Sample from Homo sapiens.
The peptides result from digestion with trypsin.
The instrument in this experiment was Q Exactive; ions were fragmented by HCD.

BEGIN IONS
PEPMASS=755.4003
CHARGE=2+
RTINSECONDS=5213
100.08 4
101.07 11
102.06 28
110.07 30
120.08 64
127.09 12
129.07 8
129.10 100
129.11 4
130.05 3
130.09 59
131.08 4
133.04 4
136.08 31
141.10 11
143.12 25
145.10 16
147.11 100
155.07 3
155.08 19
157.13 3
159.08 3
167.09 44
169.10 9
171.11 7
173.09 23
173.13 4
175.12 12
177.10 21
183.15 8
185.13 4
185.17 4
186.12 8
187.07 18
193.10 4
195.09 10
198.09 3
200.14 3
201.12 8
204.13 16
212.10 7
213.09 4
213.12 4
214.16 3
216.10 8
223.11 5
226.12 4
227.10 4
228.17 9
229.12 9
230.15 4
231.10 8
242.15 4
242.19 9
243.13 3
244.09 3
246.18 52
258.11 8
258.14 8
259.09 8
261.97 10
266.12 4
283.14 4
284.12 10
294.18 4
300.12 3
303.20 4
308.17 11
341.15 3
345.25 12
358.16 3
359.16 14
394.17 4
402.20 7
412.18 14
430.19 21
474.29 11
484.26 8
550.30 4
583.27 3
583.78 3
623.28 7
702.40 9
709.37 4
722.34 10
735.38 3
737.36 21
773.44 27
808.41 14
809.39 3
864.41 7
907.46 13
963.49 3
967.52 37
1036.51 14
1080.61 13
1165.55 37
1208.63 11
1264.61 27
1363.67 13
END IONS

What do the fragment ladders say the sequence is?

The precursor ion (m/z 755.4003, charge 2+) has a neutral mass of 1508.786 Da.

y ladder, read from the C-terminal end, beginning with water plus a proton (19.018):
y1 147.11: +128.09 = K
y2 246.18: +99.07 = V
y3 345.25: +99.07 = V
y4 474.29: +129.04 = E
y6 702.40: +228.11 = maybe D + L/I, or E + V, or M + P; order not shown
y7 773.44: +71.04 = A
y8 967.52: +194.08 = H(+57.02)
y9 1080.61: +113.09 = L/I
End of the y ladder to MH+: 429.18 = a gap (residues unknown)

In the b series, reading runs from the N-terminus and begins at a proton (1.007):
b2 173.09: +172.08 = maybe A + T; order not shown
b? 359.16: +186.07 = maybe W, or A + D, or E + G; order not shown
b? 430.19: +71.03 = A
b? 737.36: +307.17 = a gap (residues unknown)
b? 907.46: +170.10 = maybe A + V, or G + L/I; order not shown
b? 1036.51: +129.05 = E
b? 1165.55: +129.04 = E
b? 1264.61: +99.06 = V
b? 1363.67: +99.06 = V
End of the b ladder to MH+ - H2O: 128.11 = K

b 907.46 plus y 702.40 differs from the neutral mass plus two protons by 99.06 = V

Sequence with mass gaps: [gap 172.08][gap 186.07]ALH[Carbamidomethyl]AVEEVVK. Read L as L or I.

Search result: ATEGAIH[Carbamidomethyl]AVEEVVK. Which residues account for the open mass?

172.08: AT, 172.085 by calculation
186.07: EG, 186.064 by calculation
Whole peptide: calculated 1508.783 Da, measured 1508.786.

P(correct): 0.90
Annotation:
101.07  internal-GA-CO
102.06  imm. E
110.07  imm. H
129.07  internal-GA
129.10  y1-H2O
130.09  y1-NH3
143.12  internal-AV-CO
145.10  a2
147.11  y1
155.08  b2-H2O
157.13  internal-AI-CO
159.08  internal-EG-CO
171.11  internal-AV
173.09  b2
185.13  internal-AI
187.07  internal-EG
201.12  internal-VE-CO
213.09  internal-TE-H2O
228.17  y2-H2O
229.12  internal-VE
231.10  internal-TE
242.15  internal-GAI
246.18  y2
258.11  internal-EGA
259.09  internal-EE
266.12  internal-H[Carbamidomethyl]A
284.12  b3-H2O
308.17  internal-IH[Carbamidomethyl]
341.15  b4-H2O
345.25  y3
358.16  internal-VEE
359.16  b4
402.20  a5
412.18  b5-H2O
430.19  b5
474.29  y4
484.26  y8++
702.40  y6
709.37  a7
737.36  b7
773.44  y7
907.46  b9
967.52  y8
1036.51  b10
1080.61  y9
1165.55  b11
1264.61  b12
1363.67  b13